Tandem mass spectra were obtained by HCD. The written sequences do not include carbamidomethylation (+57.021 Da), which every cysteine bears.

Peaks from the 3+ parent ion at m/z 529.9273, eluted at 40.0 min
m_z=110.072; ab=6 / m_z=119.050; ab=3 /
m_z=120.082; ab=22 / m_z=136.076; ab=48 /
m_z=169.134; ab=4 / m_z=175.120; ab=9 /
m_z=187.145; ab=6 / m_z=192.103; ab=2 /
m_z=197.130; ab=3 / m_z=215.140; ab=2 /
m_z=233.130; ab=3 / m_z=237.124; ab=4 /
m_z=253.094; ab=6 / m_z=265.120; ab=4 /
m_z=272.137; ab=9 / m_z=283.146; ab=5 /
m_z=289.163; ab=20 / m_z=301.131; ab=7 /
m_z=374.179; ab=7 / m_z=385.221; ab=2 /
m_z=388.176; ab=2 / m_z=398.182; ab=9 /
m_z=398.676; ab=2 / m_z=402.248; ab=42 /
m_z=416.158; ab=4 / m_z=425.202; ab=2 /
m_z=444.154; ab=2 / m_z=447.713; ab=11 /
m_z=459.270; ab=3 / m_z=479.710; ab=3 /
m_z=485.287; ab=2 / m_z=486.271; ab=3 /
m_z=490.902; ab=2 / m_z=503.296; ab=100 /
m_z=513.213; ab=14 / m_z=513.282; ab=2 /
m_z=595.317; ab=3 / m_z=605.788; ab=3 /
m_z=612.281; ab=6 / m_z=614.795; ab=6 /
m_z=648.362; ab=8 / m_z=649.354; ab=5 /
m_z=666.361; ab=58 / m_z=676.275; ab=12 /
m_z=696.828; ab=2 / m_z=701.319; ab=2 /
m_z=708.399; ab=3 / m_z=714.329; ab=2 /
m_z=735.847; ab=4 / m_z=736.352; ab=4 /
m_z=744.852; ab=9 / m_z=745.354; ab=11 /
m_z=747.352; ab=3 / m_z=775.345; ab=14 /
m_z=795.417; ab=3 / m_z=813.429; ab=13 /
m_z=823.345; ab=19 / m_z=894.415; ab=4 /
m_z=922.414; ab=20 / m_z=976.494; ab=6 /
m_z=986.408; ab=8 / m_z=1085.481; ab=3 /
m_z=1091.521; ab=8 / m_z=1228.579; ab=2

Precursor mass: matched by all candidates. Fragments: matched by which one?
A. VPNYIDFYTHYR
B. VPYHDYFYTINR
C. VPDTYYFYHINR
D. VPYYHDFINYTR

(B)

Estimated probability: 99%
Peak assignments: y1 = 175.120, y2 = 289.163, y3 = 402.248, y4 = 503.296, y5 = 666.361, y6 = 813.429, y7 = 976.494, y8 = 1091.521, y9 = 1228.579, y9²⁺ = 614.795, y11²⁺ = 744.852, b2 = 197.130, b5 = 612.281, b6 = 775.345, b6²⁺ = 388.176, b7 = 922.414, b8 = 1085.481, y2-NH3 = 272.137, y3-NH3 = 385.221, y4-H2O = 485.287, y4-NH3 = 486.271, y6-H2O = 795.417, y9-H2O²⁺ = 605.788, y11-H2O²⁺ = 735.847, a2 = 169.134, a6 = 747.352, a7 = 894.415, internal TI-CO = 187.145, internal TI = 215.140, internal YT-CO = 237.124, internal HD = 253.094, internal YT = 265.120, internal YH = 301.131, internal PYH = 398.182, internal YHD = 416.158, internal PYHD = 513.213, internal PYHDY = 676.275, internal PYHDYF = 823.345, imm(H) = 110.072, imm(F) = 120.082, imm(Y) = 136.076, y11-H2O²⁺ 13C = 736.352, y11²⁺ 13C = 745.354